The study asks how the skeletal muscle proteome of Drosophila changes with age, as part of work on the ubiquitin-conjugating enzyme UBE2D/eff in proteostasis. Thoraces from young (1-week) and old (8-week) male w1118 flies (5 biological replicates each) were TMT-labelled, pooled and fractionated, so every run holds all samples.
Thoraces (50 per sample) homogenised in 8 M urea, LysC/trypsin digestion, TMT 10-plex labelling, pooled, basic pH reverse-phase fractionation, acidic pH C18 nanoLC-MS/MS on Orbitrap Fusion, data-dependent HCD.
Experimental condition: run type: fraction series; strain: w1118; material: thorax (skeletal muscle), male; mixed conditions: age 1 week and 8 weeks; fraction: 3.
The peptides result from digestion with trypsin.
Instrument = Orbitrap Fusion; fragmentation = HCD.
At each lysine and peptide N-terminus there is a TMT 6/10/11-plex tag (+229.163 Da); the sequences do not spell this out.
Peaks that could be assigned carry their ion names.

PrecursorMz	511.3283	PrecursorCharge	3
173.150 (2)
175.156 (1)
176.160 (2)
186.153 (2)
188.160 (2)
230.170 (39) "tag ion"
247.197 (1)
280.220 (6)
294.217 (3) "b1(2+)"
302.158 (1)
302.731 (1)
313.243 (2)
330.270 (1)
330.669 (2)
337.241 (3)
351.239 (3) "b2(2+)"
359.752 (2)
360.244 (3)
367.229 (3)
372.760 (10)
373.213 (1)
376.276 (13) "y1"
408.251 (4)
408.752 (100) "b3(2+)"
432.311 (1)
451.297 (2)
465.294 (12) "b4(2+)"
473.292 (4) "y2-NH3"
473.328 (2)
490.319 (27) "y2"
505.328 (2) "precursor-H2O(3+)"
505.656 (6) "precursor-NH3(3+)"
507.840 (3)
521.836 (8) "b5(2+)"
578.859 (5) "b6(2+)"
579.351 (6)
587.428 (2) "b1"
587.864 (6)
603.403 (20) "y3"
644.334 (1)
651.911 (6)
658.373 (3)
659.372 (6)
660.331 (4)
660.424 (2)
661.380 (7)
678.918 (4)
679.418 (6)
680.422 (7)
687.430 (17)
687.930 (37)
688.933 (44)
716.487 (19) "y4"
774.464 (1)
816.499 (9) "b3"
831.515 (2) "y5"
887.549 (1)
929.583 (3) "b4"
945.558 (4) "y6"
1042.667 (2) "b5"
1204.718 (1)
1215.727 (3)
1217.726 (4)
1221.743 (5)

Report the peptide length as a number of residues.
7 residues.

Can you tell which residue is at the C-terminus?
Lysine, symbol K.

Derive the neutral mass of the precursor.
1530.963 Da [(m/z − 1.00728) × 3].

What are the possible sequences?
KNDILNK (99%)